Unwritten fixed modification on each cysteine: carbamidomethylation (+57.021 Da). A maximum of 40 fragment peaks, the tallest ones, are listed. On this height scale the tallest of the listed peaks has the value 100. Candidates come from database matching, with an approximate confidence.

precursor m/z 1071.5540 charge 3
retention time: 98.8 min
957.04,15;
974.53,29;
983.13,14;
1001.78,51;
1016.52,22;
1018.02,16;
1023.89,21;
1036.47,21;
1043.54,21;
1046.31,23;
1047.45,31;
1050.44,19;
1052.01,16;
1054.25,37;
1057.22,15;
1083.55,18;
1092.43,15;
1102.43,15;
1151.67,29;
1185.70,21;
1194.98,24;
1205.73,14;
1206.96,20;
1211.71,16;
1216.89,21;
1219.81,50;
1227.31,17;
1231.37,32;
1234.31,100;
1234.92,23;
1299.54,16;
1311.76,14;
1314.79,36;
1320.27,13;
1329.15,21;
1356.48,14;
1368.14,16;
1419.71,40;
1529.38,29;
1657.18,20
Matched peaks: none
Best hit: no confident match

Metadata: Protein cleavage by trypsin. MS/MS fragmentation: CID. Fragments were measured at unit resolution, so match them within 0.5 m/z.